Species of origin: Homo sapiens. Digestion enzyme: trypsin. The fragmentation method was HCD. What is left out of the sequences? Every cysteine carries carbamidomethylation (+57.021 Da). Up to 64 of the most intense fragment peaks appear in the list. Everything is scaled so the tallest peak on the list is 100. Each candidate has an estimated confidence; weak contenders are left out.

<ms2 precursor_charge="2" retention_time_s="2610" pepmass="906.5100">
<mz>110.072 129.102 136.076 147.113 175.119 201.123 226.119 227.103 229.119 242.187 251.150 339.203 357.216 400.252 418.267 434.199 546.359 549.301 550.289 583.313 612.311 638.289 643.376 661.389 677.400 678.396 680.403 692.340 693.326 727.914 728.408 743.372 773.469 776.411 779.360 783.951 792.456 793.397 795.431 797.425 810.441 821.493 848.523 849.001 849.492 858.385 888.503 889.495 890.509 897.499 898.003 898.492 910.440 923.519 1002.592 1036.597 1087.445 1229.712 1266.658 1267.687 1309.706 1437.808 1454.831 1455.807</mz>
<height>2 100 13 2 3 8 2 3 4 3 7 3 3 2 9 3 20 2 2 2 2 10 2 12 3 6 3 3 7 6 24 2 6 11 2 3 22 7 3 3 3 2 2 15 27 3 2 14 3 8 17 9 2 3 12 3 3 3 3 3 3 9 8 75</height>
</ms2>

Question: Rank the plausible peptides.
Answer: DLKPQ(deam)NLLIDDKGTIK
Certainty: 0.99
Alternative assignments: none found

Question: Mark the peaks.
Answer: 147.113 y1 +K; 418.267 y4 +GTI; 546.359 y5 +K; 661.389 y6 +D; 776.411 y7 +D; 889.495 y8 +I; 1002.592 y9 +L; 1229.712 y11 +NL; 1455.807 y13 +PQ(deam); 728.408 y13^2; 792.456 y14^2 +K; 849.001 y15^2 +L; 229.119 b2 +DL; 357.216 b3 +K; 583.313 b5 +PQ(deam); 810.441 b7 +NL; 923.519 b8 +L; 1036.597 b9 +I; 1266.658 b11 +DD; 129.102 y1-H2O; 242.187 y2-H2O; 400.252 y4-H2O; 643.376 y6-H2O; 1437.808 y13-H2O; 783.951 y14-NH3^2; 339.203 b3-H2O; 793.397 b7-NH3; 201.123 a2; 897.499 prec-H2O^2; 898.003 prec-NH3^2; 227.103 internal PQ(deam); 680.403 internal PQ(deam)NLLI

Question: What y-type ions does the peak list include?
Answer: y1, y4, y5, y6, y7, y8, y9, y11, y13, y14 and y15.